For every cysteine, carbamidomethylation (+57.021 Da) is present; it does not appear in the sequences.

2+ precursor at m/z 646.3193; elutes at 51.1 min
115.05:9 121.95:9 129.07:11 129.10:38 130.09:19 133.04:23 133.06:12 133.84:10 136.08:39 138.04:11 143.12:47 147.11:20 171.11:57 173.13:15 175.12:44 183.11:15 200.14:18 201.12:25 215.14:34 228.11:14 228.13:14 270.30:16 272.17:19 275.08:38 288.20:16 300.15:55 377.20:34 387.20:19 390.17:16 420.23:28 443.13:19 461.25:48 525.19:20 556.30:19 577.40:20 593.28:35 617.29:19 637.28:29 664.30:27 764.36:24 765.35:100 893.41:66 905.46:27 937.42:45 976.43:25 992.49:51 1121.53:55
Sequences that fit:
1. AVEVQTATDMAR - 0.99
PTMs: none | Calculated mass: 1290.6238 Da | Backbone bonds with an ion: 8 of 11 | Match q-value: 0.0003 | Protein: Small monomeric GTPase (g.31586, A0A1B6EX90) | Order not shown by the fragments: A1-V2, T8-D9, M10-A11
Ions assigned:
a2 143.12
b2 171.11
y1 175.12
internal VQ-CO 200.14
internal VQ 228.13
a3 272.17
b3 300.15
y3 377.20
y5 593.28
y6 664.30
y7 765.35
y8 893.41
y9 992.49
y10 1121.53

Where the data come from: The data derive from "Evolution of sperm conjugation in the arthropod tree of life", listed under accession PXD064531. Recorded for this sample: organism: Cuerna striata; material: spermatostyles (pooled from several males); extract: SDS-PAGE gel slice, in-gel tryptic digest; fraction: gel slice 3. Protein digestion was performed with trypsin. Mass spectrometer: Orbitrap Fusion Lumos.